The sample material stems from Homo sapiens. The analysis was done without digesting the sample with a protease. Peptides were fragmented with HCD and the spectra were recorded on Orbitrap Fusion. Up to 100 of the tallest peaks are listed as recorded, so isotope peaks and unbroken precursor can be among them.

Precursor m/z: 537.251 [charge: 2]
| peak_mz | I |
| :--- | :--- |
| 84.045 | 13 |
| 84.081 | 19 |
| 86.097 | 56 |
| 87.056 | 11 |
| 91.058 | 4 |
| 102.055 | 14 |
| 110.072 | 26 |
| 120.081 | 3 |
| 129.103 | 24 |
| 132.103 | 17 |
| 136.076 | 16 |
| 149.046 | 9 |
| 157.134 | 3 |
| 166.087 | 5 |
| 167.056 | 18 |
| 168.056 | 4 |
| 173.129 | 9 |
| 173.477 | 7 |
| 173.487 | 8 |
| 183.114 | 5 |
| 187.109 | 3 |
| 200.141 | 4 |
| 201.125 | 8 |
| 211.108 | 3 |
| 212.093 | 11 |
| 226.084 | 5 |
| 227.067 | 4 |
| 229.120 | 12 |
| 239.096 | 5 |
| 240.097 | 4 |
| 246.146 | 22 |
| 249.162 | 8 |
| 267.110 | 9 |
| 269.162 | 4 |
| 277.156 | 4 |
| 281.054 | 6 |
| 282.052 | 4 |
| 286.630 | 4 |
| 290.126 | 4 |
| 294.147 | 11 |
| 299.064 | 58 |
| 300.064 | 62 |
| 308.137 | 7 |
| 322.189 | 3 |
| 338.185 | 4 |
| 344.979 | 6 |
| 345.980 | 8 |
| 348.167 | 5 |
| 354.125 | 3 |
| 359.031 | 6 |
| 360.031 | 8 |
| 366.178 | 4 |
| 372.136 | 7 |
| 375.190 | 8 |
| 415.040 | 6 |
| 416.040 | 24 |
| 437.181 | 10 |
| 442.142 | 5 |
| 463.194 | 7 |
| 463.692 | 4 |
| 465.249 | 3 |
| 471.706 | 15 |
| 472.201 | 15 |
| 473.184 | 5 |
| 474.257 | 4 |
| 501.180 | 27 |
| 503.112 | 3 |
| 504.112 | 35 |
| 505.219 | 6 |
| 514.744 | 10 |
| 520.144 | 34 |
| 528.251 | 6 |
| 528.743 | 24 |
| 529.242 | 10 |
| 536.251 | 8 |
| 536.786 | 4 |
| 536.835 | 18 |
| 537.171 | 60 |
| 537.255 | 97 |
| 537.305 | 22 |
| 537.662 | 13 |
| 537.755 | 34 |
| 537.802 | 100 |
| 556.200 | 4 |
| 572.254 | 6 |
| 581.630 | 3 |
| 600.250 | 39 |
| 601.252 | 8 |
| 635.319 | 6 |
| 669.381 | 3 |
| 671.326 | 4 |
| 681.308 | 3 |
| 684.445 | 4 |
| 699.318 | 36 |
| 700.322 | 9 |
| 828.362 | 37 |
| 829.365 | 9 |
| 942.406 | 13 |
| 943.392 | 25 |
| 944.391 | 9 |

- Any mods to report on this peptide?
  Yes, it carries oxidation on M2.

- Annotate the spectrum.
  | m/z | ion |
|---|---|
| 132.103 | y1 +L |
| 246.146 | y2 +N |
| 375.190 | y3 +E |
| 474.257 | y4 +V |
| 372.136 | b3 +SM[Oxidation]H |
| 501.180 | b4 +E |
| 600.250 | b5 +V |
| 699.318 | b6 +V |
| 828.362 | b7 +E |
| 942.406 | b8 +N |
| 471.706 | b8++ |
| 229.120 | y2-NH3 |
| 308.137 | b3-CH4SO |
| 354.125 | b3-H2O |
| 437.181 | b4-CH4SO |
| 536.251 | b5-CH4SO |
| 635.319 | b6-CH4SO |
| 681.308 | b6-H2O |
| 463.194 | b8-NH3++ |
| 473.184 | a4 |
| 572.254 | a5 |
| 671.326 | a6 |
| 528.251 | parent-H2O++ |
| 528.743 | parent-NH3++ |
| 537.255 | parent++ |
| 348.167 | internal-HEV-H2O |
| 366.178 | internal-HEV |
| 465.249 | internal-HEVV |
| 84.045 | E-H2O immonium |
| 86.097 | L/I immonium |
| 87.056 | N immonium |
| 102.055 | E immonium |
| 110.072 | H immonium |
| 463.692 | b8-NH3++ 13C |
| 529.242 | parent-NH3++ 13C |
| 537.755 | parent++ 13C |
| 601.252 | b5 13C |
| 700.322 | b6 13C |
| 829.365 | b7 13C |

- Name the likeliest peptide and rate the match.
  SM[Oxidation]HEVVENL - very strong

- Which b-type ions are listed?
  b3, b4, b5, b6, b7 and b8.

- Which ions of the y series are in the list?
  y1, y2, y3 and y4.

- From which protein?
  Glucocorticoid receptor (NR3C1, P04150), residues 724 to 732.